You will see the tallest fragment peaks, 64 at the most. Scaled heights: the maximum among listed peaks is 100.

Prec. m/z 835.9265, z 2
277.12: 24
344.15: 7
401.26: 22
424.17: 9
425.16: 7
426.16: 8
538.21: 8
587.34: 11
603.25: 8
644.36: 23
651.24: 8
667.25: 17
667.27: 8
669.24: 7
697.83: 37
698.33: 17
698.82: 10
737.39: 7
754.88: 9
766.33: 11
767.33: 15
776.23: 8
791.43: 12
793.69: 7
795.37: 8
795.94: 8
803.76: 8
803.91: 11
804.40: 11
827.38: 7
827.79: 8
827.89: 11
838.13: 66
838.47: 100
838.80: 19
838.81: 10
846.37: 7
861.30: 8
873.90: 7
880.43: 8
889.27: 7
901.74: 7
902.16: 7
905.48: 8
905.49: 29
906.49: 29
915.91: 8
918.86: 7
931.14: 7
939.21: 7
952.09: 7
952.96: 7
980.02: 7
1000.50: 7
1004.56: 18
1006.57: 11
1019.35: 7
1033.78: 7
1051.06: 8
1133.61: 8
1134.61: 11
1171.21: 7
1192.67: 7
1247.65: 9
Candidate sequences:
* YIM(+15.99)NEVNFGWLIR - near certain
PTMs: oxidation on M3; Monoisotopic mass: 1669.8286 Da; Cleavages seen: 10 of 12; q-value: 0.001; Measured neutral mass: 1669.838 Da; Stretches of unproven order: L11-R13
Matched peaks: y3 at 401.26; y4 at 587.34; y5 at 644.36; y6 at 791.43; y7 at 905.49; y8 at 1004.56; y9 at 1133.61; y10 at 1247.65; y11(2+) at 697.83; y12(2+) at 754.88; b2 at 277.12; b3 at 424.17; b4 at 538.21; b5 at 667.25; b6 at 766.33; b7 at 880.43; parent-NH3(2+) at 827.89

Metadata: Organism(s): Euglena gracilis. The sample: strain: NIES-48; material: cells; treatment: aerobic; medium: nitrogen-free modified Cramer-Myers medium pH 3.5; extract: K-epsilon-GG ubiquitin remnant peptide enrichment; method: timsTOF HT, 60 min gradient, DDA. Digestion: trypsin. Low-resolution MS/MS; allow 0.5 m/z on fragment masses.